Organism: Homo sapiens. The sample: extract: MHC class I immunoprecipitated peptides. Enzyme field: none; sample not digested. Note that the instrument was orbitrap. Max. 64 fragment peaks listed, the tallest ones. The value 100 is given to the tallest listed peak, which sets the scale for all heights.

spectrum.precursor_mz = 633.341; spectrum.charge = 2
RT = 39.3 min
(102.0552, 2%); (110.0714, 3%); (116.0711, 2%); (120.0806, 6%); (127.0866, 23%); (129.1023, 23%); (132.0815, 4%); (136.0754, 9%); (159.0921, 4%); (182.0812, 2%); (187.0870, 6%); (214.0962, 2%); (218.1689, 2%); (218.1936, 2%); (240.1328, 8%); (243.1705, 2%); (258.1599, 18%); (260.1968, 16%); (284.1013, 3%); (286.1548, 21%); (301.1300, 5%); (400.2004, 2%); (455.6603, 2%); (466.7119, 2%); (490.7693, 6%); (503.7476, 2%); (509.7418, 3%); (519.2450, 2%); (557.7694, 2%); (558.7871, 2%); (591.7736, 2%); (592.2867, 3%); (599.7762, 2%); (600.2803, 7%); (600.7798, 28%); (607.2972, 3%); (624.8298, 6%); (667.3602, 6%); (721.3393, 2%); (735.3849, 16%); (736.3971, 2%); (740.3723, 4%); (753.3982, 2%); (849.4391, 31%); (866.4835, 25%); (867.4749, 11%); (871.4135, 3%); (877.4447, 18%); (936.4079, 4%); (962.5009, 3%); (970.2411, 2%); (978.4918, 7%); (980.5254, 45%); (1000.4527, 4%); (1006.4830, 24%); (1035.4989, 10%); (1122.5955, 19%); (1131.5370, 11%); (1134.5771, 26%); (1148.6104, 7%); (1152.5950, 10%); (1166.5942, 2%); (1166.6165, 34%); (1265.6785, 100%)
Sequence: VWNPRSHEKL - 0.99
PTMs: none; Elemental formula: C57H88N18O15; Share of listed intensity explained: 60%; Backbone bonds with an ion: 7 of 9; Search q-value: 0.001; Source protein: tRNA (34-2'-O)-methyltransferase regulator WDR6 (WDR6, Q9NNW5)
Fragment ions:
102.0552 → E immonium
110.0714 → H immonium
159.0921 → W immonium
243.1705 → y2-NH3+
258.1599 → a2+
260.1968 → y2+
286.1548 → b2+
301.1300 → internal-WN
400.2004 → b3+
490.7693 → y8++
503.7476 → b8++
558.7871 → b9-H2O++
607.2972 → internal-PRSHE
624.8298 → p-NH3++
735.3849 → internal-PRSHEK
740.3723 → b6+
866.4835 → y7+
877.4447 → b7+
962.5009 → y8-H2O+
978.4918 → a8+
980.5254 → y8+
1006.4830 → b8+
1134.5771 → b9+
1148.6104 → y9-H2O+
1166.6165 → y9+
1265.6785 → p+